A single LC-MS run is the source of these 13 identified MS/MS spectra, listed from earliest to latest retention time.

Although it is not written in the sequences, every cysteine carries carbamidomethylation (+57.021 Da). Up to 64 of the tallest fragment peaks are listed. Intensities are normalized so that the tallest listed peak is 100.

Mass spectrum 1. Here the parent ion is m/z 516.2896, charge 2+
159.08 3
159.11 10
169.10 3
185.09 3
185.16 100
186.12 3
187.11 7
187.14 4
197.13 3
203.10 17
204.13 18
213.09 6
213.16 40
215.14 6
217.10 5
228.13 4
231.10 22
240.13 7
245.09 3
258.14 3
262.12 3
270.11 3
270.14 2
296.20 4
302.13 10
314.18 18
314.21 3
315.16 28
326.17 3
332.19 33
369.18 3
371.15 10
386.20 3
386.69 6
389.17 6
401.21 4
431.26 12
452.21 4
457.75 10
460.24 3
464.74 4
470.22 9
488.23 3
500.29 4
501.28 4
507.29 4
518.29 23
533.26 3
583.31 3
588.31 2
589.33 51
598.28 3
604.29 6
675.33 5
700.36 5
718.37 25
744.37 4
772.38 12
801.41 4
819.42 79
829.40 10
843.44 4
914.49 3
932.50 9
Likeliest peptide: VLTEASVQGK (near certain)
Bond coverage: 8 of 9
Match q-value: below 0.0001
Taxon: Ruegeria pomeroyi
Residues the ladder does not order: G9-K10
Fragment assignments:
204.13: y2
332.19: y3
431.26: y4
518.29: y5
589.33: y6
718.37: y7
819.42: y8
932.50: y9
213.16: b2
314.21: b3
186.12: y2-H2O
187.11: y2-NH3
314.18: y3-H2O
315.16: y3-NH3
500.29: y5-H2O
700.36: y7-H2O
801.41: y8-H2O
401.21: y8-H2O 2+
914.49: y9-H2O
457.75: y9-H2O 2+
296.20: b3-H2O
583.31: b6-H2O
185.16: a2
507.29: precursor-H2O 2+
159.08: internal AS
187.14: internal LT-CO
197.13: internal LT-H2O
203.10: internal TE-CO
213.09: internal TE-H2O
215.14: internal LT
228.13: internal VQ
231.10: internal TE
240.13: internal ASV-H2O
258.14: internal ASV
302.13: internal TEA
386.20: internal ASVQ
389.17: internal TEAS
Probable second peptide in the scan: FNPAAAGEEK, charge 2, m/z 517.25; its peaks: b2 262.12, y5 533.26, y6 604.29, y7 675.33, y8 772.38

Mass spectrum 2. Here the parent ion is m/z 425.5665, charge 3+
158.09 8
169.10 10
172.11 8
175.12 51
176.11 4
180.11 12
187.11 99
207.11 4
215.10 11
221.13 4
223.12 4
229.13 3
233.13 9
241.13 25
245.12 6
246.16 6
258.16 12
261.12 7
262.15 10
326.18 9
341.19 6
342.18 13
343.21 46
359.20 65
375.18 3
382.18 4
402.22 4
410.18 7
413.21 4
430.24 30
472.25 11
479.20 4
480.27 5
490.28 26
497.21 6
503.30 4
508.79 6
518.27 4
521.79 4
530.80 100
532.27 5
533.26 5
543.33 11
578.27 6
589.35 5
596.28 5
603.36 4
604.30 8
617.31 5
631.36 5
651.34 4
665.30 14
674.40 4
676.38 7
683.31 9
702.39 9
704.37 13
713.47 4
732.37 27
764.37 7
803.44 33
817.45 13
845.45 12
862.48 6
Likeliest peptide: DVTRPYLAPSR (near certain)
Bond coverage: 8 of 10
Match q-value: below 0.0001
Taxon: Ruegeria pomeroyi
Residues the ladder does not order: D1-V2, P5-Y6
Fragment assignments:
175.12: y1
262.15: y2
359.20: y3
180.11: y3 2+
430.24: y4
543.33: y5
803.44: y7
402.22: y7 2+
480.27: y8 2+
530.80: y9 2+
215.10: b2
472.25: b4
732.37: b6
845.45: b7
158.09: y1-NH3
245.12: y2-NH3
341.19: y3-H2O
342.18: y3-NH3
413.21: y4-NH3
207.11: y4-NH3 2+
521.79: y9-H2O 2+
187.11: a2
704.37: a6
817.45: a7
169.10: internal AP
233.13: internal PY-CO
258.16: internal TR
261.12: internal PY
518.27: internal TRPY
Probable second peptide in the scan: SGGAHSVSVFPAR, charge 3, m/z 424.55; its peaks: y2 246.16, y3 343.21, b5 410.18, y4 490.28, b6 497.21, y5 589.35, b7 596.28, y6 676.38, b8 683.31, y8 862.48

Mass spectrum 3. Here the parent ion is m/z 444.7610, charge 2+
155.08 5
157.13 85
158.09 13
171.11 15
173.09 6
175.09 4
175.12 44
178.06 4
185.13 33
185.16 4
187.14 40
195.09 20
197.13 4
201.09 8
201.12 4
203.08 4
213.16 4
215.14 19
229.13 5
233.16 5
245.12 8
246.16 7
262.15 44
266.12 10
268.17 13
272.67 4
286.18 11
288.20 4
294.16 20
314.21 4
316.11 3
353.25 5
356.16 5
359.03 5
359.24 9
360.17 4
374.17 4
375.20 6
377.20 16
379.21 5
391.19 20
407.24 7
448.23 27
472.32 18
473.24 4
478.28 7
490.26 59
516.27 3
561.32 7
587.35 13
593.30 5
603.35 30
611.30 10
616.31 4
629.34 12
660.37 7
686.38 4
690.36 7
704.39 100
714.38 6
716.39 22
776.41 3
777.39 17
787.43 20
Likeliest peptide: AITLVESR (near certain)
Bond coverage: 6 of 7
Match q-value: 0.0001
Taxon: Ruegeria pomeroyi
Residues the ladder does not order: A1-I2
Fragment assignments:
175.12: y1
262.15: y2
391.19: y3
490.26: y4
603.35: y5
704.39: y6
185.13: b2
286.18: b3
158.09: y1-NH3
245.12: y2-NH3
374.17: y3-NH3
473.24: y4-NH3
686.38: y6-H2O
268.17: b3-H2O
157.13: a2
185.16: internal LV-CO
187.14: internal IT-CO
197.13: internal IT-H2O
213.16: internal LV
215.14: internal IT
314.21: internal TLV
Probable second peptide in the scan: VAEDIALR, charge 2, m/z 443.75; its peaks: b2 171.11, y2 288.20, y3 359.24, y4 472.32, y5 587.35, y6 716.39, y7 787.43

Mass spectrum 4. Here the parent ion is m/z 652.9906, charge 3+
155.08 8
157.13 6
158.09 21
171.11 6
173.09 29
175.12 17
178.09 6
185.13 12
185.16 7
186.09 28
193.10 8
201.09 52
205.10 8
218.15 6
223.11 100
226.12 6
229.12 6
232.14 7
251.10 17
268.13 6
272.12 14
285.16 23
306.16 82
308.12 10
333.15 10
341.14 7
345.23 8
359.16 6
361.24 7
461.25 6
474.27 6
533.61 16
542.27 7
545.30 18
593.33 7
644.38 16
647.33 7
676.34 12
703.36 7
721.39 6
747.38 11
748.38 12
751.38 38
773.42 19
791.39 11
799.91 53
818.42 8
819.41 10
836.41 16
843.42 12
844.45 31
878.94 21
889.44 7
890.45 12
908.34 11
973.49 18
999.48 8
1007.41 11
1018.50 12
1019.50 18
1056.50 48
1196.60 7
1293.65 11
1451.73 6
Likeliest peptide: AEASPPSARPFVAGTPDMR (very likely)
Bond coverage: 6 of 18
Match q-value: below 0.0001
Taxon: Ruegeria pomeroyi
Residues the ladder does not order: A1-E2, P6-D17
Fragment assignments:
175.12: y1
306.16: y2
751.38: y14 2+
799.91: y15 2+
843.42: y16 2+
878.94: y17 2+
201.09: b2
272.12: b3
359.16: b4
158.09: y1-NH3
791.39: y15-NH3 2+
341.14: b4-H2O
173.09: a2

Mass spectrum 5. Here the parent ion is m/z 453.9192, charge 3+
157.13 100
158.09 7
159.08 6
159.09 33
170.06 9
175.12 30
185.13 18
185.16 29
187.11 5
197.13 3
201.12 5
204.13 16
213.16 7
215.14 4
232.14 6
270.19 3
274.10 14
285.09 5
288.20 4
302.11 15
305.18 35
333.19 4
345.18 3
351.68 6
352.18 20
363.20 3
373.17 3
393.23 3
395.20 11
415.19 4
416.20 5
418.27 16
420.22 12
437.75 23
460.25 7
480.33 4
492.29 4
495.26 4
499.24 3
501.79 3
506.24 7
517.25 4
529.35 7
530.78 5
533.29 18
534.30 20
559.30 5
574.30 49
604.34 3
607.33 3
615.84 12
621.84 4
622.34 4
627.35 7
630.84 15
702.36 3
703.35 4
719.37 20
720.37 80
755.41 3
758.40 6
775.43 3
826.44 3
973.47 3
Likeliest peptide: VLSADVMAELRR (near certain)
Bond coverage: 7 of 11
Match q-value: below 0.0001
Taxon: Ruegeria pomeroyi
Residues the ladder does not order: M7-R11
Fragment assignments:
175.12: y1
775.43: y6
437.75: y7 2+
495.26: y8 2+
530.78: y9 2+
574.30: y10 2+
630.84: y11 2+
213.16: b2
158.09: y1-NH3
627.35: y5-NH3
758.40: y6-NH3
621.84: y11-H2O 2+
185.16: a2
274.10: internal SAD
373.17: internal SADV
622.34: y11-H2O 2+ isotope

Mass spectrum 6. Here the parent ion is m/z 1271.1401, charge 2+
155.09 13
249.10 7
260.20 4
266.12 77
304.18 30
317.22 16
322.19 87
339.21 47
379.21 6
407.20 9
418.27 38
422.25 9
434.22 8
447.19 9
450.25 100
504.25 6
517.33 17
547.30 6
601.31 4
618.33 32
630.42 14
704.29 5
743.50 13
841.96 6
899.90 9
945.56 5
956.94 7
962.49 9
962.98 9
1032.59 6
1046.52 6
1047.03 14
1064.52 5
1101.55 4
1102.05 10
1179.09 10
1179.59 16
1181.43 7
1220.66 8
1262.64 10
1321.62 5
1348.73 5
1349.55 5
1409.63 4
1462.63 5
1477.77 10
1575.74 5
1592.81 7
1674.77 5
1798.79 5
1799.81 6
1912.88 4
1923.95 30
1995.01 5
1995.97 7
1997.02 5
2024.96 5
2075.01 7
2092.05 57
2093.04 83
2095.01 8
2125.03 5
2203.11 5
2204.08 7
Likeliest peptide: AIHQPAPSFDEQSTSSDILVTGIK (near certain)
Bond coverage: 17 of 23
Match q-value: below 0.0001
Taxon: Ruegeria pomeroyi
Residues the ladder does not order: A1-I2, P7-F9, S13-T14, S16-D17, I23-K24
Fragment assignments:
260.20: y2
317.22: y3
418.27: y4
517.33: y5
630.42: y6
743.50: y7
945.56: y9
1032.59: y10
1220.66: y12
1348.73: y13
1477.77: y14
1592.81: y15
1923.95: y18
962.49: y18 2+
2092.05: y20
1046.52: y20 2+
1179.09: y22 2+
322.19: b3
450.25: b4
547.30: b5
618.33: b6
1064.52: b10
1321.62: b12
1798.79: b17
899.90: b17 2+
2024.96: b19
2075.01: y20-NH3
1101.55: y21-H2O 2+
304.18: b3-H2O
601.31: b6-NH3
422.25: a4
1262.64: precursor-NH3 2+
266.12: internal HQ
379.21: internal IHQ
434.22: internal HQPA
447.19: internal PSFD
704.29: internal PSFDEQ
1047.03: y20 2+ isotope
1102.05: y21-H2O 2+ isotope
1179.59: y22 2+ isotope
1799.81: b17 isotope
2093.04: y20 isotope

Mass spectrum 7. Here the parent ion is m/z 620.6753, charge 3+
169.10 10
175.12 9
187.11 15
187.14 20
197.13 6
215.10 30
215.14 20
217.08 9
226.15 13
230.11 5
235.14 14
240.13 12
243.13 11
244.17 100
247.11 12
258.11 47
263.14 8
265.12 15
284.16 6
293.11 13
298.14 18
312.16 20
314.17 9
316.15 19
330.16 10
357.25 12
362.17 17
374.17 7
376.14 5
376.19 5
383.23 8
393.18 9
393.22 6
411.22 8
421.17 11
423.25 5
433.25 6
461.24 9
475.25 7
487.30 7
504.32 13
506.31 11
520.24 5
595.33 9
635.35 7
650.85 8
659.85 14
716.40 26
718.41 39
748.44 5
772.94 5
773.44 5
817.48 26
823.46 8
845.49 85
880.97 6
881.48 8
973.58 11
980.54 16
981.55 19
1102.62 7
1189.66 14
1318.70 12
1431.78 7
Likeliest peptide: VDTIIESEKPLEIFAR (near certain)
Bond coverage: 14 of 15
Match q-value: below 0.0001
Taxon: Ruegeria pomeroyi
Residues the ladder does not order: F14-A15
Fragment assignments:
175.12: y1
393.22: y3
506.31: y4
635.35: y5
748.44: y6
845.49: y7
423.25: y7 2+
973.58: y8
487.30: y8 2+
1102.62: y9
1189.66: y10
595.33: y10 2+
1318.70: y11
659.85: y11 2+
1431.78: y12
716.40: y12 2+
772.94: y13 2+
823.46: y14 2+
880.97: y15 2+
215.10: b2
316.15: b3
650.85: y11-H2O 2+
298.14: b3-H2O
411.22: b4-H2O
187.11: a2
312.16: internal DTI-H2O
330.16: internal DTI
461.24: internal EIFA
773.44: y13 2+ isotope
881.48: y15 2+ isotope
Probable second peptide in the scan: GAEYVVDFLPK, charge 2, m/z 619.33; its peaks: y2 244.17, b3 258.11, y3 357.25, b4 421.17, y4 504.32, b5 520.24, y6 718.41, y7 817.48, y8 980.54

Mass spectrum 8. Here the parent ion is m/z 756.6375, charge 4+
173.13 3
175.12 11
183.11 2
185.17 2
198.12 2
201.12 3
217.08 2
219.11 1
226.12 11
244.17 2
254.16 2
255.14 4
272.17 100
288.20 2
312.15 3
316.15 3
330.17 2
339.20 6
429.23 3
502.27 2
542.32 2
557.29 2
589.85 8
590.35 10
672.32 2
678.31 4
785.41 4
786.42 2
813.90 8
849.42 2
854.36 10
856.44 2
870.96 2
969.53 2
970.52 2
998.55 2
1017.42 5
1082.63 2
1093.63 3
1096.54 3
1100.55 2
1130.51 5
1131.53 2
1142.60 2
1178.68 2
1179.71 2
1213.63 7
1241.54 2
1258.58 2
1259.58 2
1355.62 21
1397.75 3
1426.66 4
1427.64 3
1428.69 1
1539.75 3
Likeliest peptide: ISEVLDKLDEALAPQLYPPREDGSDPR (very likely)
Bond coverage: 11 of 26
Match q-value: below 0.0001
Taxon: Ruegeria pomeroyi
Residues the ladder does not order: I1-S2, D6-E10, P14-P18, P19-D25
Fragment assignments:
175.12: y1
272.17: y2
813.90: y14 2+
849.42: y15 2+
201.12: b2
330.17: b3
429.23: b4
542.32: b5
1142.60: b10
1213.63: b11
1397.75: b13
998.55: b18 2+
254.16: y2-H2O
255.14: y2-NH3
183.11: b2-H2O
312.15: b3-H2O
173.13: a2
198.12: internal PQ-CO
217.08: internal SE
226.12: internal PQ
316.15: internal SEV
339.20: internal PQL
502.27: internal PQLY

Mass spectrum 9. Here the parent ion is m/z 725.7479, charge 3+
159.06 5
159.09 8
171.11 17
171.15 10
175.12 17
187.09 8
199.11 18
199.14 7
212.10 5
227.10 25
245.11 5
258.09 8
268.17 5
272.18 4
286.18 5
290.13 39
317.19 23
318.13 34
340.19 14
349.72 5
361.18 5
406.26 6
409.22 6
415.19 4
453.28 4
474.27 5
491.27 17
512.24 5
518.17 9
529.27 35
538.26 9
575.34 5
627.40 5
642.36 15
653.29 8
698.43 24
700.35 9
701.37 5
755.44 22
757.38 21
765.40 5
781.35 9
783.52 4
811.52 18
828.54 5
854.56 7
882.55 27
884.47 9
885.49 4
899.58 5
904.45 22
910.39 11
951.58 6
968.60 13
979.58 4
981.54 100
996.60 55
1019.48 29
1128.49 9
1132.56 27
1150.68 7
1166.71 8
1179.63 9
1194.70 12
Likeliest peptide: RPIIFALANPTPEILPDAAR (near certain)
Bond coverage: 11 of 19
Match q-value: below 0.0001
Taxon: Ruegeria pomeroyi
Residues the ladder does not order: R1-F5, P10-T11, P12-E13, P16-D17
Fragment assignments:
175.12: y1
317.19: y3
529.27: y5
642.36: y6
755.44: y7
981.54: y9
491.27: y9 2+
1179.63: y11
627.40: b5
698.43: b6
349.72: b6 2+
811.52: b7
406.26: b7 2+
882.55: b8
996.60: b9
1194.70: b11
415.19: y4-NH3
512.24: y5-NH3
979.58: b9-NH3
783.52: a7
854.56: a8
968.60: a9
1166.71: a11
171.11: internal PT-CO
199.11: internal PT
212.10: internal NP
227.10: internal PE
340.19: internal PEI
Probable second peptide in the scan: VVSMPCMELFAEQDEAYR, charge 3, m/z 725.66; its peaks: b2 199.14, b3 286.18, y3 409.22, y4 538.26, y5 653.29, y6 781.35, y7 910.39, y9 1128.49

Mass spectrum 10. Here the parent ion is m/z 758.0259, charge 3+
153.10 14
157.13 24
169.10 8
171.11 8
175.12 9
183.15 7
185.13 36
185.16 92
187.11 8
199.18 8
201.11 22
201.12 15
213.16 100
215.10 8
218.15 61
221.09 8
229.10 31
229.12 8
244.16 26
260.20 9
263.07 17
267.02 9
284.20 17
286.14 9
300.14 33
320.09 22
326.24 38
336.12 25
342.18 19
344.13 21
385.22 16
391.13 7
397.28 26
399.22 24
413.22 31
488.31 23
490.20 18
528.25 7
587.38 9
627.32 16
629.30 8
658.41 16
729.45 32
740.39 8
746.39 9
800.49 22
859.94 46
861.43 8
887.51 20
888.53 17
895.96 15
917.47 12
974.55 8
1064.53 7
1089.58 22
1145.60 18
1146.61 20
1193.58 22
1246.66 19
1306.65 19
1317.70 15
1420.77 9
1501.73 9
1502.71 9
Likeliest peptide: YGDM(ox)APMAIIEFVDRDVDAK (very likely)
Bond coverage: 8 of 19
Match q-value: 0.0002
Taxon: Ruegeria pomeroyi
Residues the ladder does not order: Y1-G2, M4-A5, P6-I9, V13-D18, A19-K20
Fragment assignments:
218.15: y2
917.47: y8
1064.53: y9
1193.58: y10
1306.65: y11
859.94: y15 2+
221.09: b2
336.12: b3
201.12: y2-NH3
490.20: b5-CH4SO
Probable second peptide in the scan: LVIAVDPMLATGNSSAAAVDLLK, charge 3, m/z 757.09; its peaks: b2 213.16, y2 260.20, b3 326.24, b4 397.28, y4 488.31, y5 587.38, y6 658.41, y7 729.45, y8 800.49, y10 974.55, y13 1246.66, y14 1317.70

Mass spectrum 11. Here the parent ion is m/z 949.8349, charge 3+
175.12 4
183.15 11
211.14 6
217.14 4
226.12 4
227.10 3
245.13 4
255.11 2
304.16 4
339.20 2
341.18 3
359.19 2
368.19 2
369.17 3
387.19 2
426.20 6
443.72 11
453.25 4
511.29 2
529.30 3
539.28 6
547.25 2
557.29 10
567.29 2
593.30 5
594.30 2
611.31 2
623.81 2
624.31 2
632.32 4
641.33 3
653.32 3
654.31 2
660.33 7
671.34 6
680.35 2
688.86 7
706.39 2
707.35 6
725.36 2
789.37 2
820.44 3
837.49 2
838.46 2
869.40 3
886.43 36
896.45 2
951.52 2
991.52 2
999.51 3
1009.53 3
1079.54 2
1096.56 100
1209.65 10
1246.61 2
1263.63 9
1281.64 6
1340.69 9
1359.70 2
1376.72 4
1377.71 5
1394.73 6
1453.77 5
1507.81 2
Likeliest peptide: ESGLGINPQLNGTIIMLPIPELNEER (near certain)
Bond coverage: 17 of 25
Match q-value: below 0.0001
Taxon: Ruegeria pomeroyi
Residues the ladder does not order: E1-L4, G5-I6, P8-Q9, N11-T13, N23-E24
Fragment assignments:
175.12: y1
304.16: y2
547.25: y4
660.33: y5
789.37: y6
886.43: y7
443.72: y7 2+
999.51: y8
1096.56: y9
1209.65: y10
1340.69: y11
1453.77: y12
387.19: b4
557.29: b6
671.34: b7
896.45: b9
1009.53: b10
1281.64: b13
1394.73: b14
1507.81: b15
869.40: y7-NH3
1079.54: y9-NH3
369.17: b4-H2O
426.20: b5-H2O
539.28: b6-H2O
653.32: b7-H2O
654.31: b7-NH3
991.52: b10-H2O
1263.63: b13-H2O
1376.72: b14-H2O
359.19: a4
529.30: a6
183.15: internal LP-CO
211.14: internal LP
217.14: internal IM-CO
226.12: internal PQ
227.10: internal PE
245.13: internal IM
339.20: internal PQL
453.25: internal INPQ
611.31: internal PQLNGT
1377.71: b14-H2O isotope

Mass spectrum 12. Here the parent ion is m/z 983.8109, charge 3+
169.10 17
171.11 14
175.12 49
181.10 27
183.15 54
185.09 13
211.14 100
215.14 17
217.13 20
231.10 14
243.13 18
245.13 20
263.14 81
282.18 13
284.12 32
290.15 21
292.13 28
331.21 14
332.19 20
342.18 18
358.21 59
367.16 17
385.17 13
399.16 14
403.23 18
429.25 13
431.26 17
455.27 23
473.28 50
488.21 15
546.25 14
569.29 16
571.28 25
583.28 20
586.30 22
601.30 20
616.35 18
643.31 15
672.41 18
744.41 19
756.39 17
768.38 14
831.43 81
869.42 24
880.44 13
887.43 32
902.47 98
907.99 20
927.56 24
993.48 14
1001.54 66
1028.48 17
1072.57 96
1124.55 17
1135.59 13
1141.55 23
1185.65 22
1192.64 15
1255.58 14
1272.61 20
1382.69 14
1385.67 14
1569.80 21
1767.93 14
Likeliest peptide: GSSGQALQNANLMLGETETTGLTMAPLFP (very likely)
Bond coverage: 8 of 28
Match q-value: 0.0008
Taxon: Ruegeria pomeroyi
Residues the ladder does not order: G1-A6, Q8-N11, G15-A25, P26-L27, F28-P29
Fragment assignments:
263.14: y2
473.28: y4
488.21: b6
601.30: b7
1028.48: b11
1141.55: b12
1272.61: b13
1385.67: b14
245.13: y2-H2O
358.21: y3-H2O
455.27: y4-H2O
399.16: b5-H2O
583.28: b7-H2O
1124.55: b12-NH3
1255.58: b13-NH3
Probable second peptide in the scan: EATPFPIMPSLPTPADTLAVASQNVLDR, charge 3, m/z 984.51; its peaks: y1 175.12, y2 290.15, y3 403.23, b5 546.25, b7 756.39, y7 831.43, b8 887.43, y8 902.47, y9 1001.54, y10 1072.57, y17 1767.93

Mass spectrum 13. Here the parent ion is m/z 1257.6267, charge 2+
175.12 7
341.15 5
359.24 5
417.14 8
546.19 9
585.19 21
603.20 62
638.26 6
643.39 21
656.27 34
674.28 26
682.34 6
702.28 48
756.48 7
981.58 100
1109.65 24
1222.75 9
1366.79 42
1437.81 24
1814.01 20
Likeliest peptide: (pyro)-QGFDDGVFDLAGSLQPQLGGGILAR (very likely)
Bond coverage: 11 of 24
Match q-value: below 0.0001
Taxon: Ruegeria pomeroyi
Residues the ladder does not order: Q1-D5, F8-L10, G12-L14, P16-Q17, G19-I22, L23-A24
Fragment assignments:
175.12: y1
359.24: y3
643.39: y7
756.48: y8
981.58: y10
1109.65: y11
1366.79: y14
1437.81: y15
546.19: b5
603.20: b6
702.28: b7
585.19: b6-H2O
674.28: a7

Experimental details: The study's record names Alteromonas macleodii and Ruegeria pomeroyi DSS-3. Protein extracts, tryptic digest; trap and C18 Reprosil-Gold nanoLC column, 190 min formic acid/acetonitrile gradient; Orbitrap Fusion, orbitrap MS1 at 240000 resolution, data-dependent ion-trap MS/MS, label-free. Sample details: strain: DSS-3; material: cells; medium: acetate. The digestion used trypsin. Instrument = Orbitrap Fusion.